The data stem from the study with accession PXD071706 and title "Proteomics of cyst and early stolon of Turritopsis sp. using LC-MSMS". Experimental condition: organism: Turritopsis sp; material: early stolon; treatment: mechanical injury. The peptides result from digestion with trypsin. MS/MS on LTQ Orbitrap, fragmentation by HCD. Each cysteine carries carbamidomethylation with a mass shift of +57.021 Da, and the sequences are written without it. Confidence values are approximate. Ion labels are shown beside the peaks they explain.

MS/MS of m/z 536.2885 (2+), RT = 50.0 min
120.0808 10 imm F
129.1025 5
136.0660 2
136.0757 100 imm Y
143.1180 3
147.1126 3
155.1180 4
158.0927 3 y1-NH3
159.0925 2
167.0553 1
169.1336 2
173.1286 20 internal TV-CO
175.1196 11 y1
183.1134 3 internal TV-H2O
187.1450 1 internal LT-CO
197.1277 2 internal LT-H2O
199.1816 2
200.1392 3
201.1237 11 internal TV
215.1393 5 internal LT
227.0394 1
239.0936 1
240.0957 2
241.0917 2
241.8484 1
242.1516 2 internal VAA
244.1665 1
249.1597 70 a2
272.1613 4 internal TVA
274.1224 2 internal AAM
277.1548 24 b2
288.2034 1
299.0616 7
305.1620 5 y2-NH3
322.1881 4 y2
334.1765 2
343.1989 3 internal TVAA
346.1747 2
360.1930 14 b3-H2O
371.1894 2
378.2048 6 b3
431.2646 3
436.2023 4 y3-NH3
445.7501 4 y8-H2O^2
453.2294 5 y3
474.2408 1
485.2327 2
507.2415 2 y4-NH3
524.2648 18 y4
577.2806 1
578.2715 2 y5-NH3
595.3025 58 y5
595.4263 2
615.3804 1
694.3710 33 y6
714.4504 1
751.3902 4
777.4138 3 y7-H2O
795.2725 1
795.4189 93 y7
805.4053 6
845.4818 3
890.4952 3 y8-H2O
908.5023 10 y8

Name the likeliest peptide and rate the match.
YLTVAAMFR
Assignment confidence: 99%
Runners-up: none